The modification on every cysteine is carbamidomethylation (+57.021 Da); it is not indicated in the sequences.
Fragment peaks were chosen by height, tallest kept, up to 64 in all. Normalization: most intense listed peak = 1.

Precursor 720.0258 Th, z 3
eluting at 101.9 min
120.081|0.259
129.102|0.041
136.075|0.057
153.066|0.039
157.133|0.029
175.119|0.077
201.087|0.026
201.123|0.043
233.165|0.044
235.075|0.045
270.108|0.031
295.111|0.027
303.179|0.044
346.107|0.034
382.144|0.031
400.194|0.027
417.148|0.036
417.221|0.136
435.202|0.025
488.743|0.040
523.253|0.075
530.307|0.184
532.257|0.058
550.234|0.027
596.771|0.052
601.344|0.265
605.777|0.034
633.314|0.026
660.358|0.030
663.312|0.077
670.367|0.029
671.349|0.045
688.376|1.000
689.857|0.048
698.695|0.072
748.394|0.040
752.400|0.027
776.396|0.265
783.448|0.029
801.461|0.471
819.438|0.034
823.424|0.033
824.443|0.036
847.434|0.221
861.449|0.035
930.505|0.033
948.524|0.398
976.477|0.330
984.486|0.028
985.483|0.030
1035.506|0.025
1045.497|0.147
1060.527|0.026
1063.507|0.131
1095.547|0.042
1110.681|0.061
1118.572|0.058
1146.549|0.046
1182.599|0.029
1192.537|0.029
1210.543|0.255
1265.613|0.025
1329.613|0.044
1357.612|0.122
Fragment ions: 175.119 y1 +R | 303.179 y2 +Q | 417.221 y3 +N | 530.307 y4 +L | 601.344 y5 +A | 688.376 y6 +S | 801.461 y7 +L | 948.524 y8 +F | 1182.599 y10 +SM(ox) | 435.202 b3 +DYR | 663.312 b5 +DL | 776.396 b6 +L | 847.434 b7 +A | 976.477 b8 +E | 488.743 b8^2 | 1063.507 b9 +S | 532.257 b9^2 | 1210.543 b10 +M(ox) | 605.777 b10^2 | 1357.612 b11 +F | 400.194 y3-NH3 | 670.367 y6-H2O | 671.349 y6-NH3 | 783.448 y7-H2O | 1045.497 b9-H2O | 523.253 b9-H2O^2 | 1146.549 b10-CH4SO | 1192.537 b10-H2O | 596.771 b10-H2O^2 | 819.438 a7 | 1329.613 a11 | 698.695 p-CH4SO^3 | 201.087 internal AE | 201.123 internal LS | 235.075 internal SM(ox) | 295.111 internal M(ox)F | 382.144 internal SM(ox)F | 120.081 imm. F | 136.075 imm. Y
Leading candidate: DYRDLLAESM(ox)FLSALNQR, 0.99
Modified residues: oxidation on M10 | Chemical formula: C93H148N26O31S | Matched intensity: 86% | Backbone bonds with an ion: 14 of 17 | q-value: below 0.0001 | Source protein: Zinc protease PQQL-like (KIW84_070554, A0A9D4VG01) | Position in protein: 304-321 | Organism: Pisum sativum

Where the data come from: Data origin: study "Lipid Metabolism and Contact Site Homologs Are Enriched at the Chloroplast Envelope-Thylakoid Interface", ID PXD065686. Source species: Lathyrus oleraceus. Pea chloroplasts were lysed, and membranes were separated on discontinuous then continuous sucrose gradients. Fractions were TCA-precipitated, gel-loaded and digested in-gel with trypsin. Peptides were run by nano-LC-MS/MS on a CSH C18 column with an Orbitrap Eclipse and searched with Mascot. The sample: material: chloroplast membrane fraction; extract: sucrose gradient membrane fraction, in-gel tryptic digest. Enzymatic digestion was performed using trypsin. The instrument used was Orbitrap Eclipse.